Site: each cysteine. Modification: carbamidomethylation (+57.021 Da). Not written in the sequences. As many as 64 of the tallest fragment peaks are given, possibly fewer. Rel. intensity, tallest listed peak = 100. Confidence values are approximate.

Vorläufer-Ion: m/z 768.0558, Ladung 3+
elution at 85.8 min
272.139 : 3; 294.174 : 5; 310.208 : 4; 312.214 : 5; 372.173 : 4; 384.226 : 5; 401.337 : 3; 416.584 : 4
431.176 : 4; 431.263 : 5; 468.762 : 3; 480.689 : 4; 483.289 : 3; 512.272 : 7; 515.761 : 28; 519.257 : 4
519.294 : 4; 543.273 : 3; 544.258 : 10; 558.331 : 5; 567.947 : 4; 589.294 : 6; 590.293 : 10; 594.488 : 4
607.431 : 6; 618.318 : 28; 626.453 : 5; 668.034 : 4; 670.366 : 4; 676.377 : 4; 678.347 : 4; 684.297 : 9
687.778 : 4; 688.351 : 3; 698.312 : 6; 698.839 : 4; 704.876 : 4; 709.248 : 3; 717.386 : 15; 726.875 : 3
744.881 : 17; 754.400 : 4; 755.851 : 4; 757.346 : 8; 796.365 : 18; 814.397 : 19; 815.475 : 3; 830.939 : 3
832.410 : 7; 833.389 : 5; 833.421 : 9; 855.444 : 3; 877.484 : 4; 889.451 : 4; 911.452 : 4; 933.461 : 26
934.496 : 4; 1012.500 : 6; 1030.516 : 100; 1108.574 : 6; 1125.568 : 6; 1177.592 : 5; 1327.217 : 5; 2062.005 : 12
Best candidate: GNVLSEDVPLTFPTDVVEGSAR (fairly high)
Modified residues: none | Formula: C100H160N26O36 | Calculated monoisotopic mass: 2301.1489 Da | Backbone bonds with an ion: 10 of 21 | Neutral mass: 2301.146 Da | Stretches of unproven order: G1-L4, S5-V8, L10-T11, E18-R22
Explained peaks: 519.26 y5 | 618.32 y6 | 717.39 y7 | 832.41 y8 | 933.46 y9 | 1030.52 y10 | 515.76 y10++ | 1177.59 y11 | 589.29 y11++ | 744.88 y14++ | 384.23 b4 | 814.40 b8 | 911.45 b9 | 1125.57 b11 | 1012.50 y10-H2O | 698.31 b7-NH3 | 431.18 SEDV internal | 512.27 PTDVV internal

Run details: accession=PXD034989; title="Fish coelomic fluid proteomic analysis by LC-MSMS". Protease: trypsin. The experiment used timsTOF Pro as its mass spectrometer.